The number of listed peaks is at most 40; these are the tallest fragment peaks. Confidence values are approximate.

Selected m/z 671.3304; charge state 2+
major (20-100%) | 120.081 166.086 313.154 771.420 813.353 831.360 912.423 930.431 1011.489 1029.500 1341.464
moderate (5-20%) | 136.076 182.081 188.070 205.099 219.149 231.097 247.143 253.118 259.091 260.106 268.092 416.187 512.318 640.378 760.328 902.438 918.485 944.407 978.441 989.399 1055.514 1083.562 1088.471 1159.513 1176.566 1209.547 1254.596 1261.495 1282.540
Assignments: y1 = 166.086, y2 = 313.154, y9 = 1083.562, b2 = 259.091, b6 = 760.328, b7 = 831.360, b7++ = 416.187, b8 = 930.431, b9 = 1029.500, b10 = 1176.566, b7-H2O = 813.353, b8-H2O = 912.423, b9-H2O = 1011.489, a2 = 231.097, a8 = 902.438, internal VF-CO = 219.149, internal VF = 247.143, internal MQ = 260.106, F immonium = 120.081
Proposed peptide: EEMQNKAVVFF
ID confidence: high, 99%
Alternative assignments: none close
Elemental formula: C61H92N14O18S | Calculated monoisotopic mass: 1340.6435 Da | Error: +2.1 ppm | Cleavages seen: 6 of 10 | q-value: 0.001 | Species: Homo sapiens | Neutral mass: 1340.646 Da | Stretches of unproven order: M3-K6

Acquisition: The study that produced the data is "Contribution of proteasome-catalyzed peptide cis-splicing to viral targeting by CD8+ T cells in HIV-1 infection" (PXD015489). The sample is from Homo sapiens. Experimental condition: strain: C8166; material: T cell line cells; treatment: HIV-1 IIIB infection; extract: HLA class I-bound peptides (W6/32 immunoprecipitation). There was no protease digestion in this experiment. Data were collected on Orbitrap Fusion Lumos.